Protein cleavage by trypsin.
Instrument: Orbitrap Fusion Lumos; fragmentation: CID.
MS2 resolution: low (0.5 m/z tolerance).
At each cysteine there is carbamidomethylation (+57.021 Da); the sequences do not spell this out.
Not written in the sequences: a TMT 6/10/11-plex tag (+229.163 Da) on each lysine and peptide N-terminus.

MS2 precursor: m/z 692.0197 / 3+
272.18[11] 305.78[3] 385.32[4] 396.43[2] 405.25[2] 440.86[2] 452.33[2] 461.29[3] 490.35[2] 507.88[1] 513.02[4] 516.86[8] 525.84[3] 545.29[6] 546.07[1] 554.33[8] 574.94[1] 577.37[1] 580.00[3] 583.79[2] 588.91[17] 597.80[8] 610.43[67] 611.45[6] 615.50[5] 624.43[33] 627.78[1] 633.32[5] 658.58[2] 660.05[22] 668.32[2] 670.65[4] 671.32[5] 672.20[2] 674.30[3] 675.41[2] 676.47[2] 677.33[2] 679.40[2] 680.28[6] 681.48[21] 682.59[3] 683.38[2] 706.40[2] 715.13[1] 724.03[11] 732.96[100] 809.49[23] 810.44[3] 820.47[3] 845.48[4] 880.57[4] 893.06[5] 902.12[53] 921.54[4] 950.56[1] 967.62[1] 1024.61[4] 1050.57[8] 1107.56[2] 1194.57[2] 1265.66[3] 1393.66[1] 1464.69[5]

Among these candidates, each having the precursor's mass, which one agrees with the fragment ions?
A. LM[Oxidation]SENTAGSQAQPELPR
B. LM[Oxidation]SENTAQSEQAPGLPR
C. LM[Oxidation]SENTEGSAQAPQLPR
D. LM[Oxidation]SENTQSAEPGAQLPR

C, peptide LM[Oxidation]SENTEGSAQAPQLPR.

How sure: confident, 99%
Ion assignments: 272.18: y2, 385.32: y3, 610.43: y5, 305.78: y5(2+), 681.48: y6, 809.49: y7, 405.25: y7(2+), 880.57: y8, 967.62: y9, 1024.61: y10, 513.02: y10(2+), 490.35: b2, 577.37: b3, 706.40: b4, 820.47: b5, 921.54: b6, 1050.57: b7, 1107.56: b8, 554.33: b8(2+), 1194.57: b9, 597.80: b9(2+), 1265.66: b10, 633.32: b10(2+), 1393.66: b11, 1464.69: b12, 732.96: b12(2+), 845.48: b14(2+), 902.12: b15(2+), 545.29: b8-H2O(2+), 588.91: b9-H2O(2+), 624.43: b10-H2O(2+), 724.03: b12-H2O(2+), 893.06: b15-H2O(2+), 611.45: y5 isotope, 682.59: y6 isotope, 810.44: y7 isotope